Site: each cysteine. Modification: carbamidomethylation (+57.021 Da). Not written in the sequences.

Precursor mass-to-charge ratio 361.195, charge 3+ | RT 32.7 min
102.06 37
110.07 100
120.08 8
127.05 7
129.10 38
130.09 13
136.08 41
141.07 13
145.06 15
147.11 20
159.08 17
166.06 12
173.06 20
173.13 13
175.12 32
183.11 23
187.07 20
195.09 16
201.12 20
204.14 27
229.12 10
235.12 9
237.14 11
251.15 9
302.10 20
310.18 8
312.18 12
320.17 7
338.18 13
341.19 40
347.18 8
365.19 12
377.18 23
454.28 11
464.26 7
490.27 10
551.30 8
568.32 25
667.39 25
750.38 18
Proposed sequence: LDGEVNLHGK
How sure: 99%
Modified residues: none | Theoretical neutral mass: 1080.5564 Da | Matched intensity: 53% | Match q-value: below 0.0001 | Measured neutral mass: 1080.563 Da
Identified fragments: {"y1": 147.11, "y2": 204.14, "y3": 341.19, "y4": 454.28, "y5": 568.32, "y6": 667.39, "b2": 229.12, "y1-18": 129.10, "y1-17": 130.09, "y5-17": 551.30, "a2": 201.12, "internal-DGE": 302.10, "internal-NLH": 365.19, "internal-VNLH": 464.26, "immonium E": 102.06, "immonium H": 110.07}

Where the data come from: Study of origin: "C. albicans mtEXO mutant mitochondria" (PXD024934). Sample origin: Candida albicans. The sample: material: isolated mitochondria; extract: FASP trypsin digest. Cleaved with trypsin. Note that the data were acquired on LTQ Orbitrap Elite with HCD fragmentation.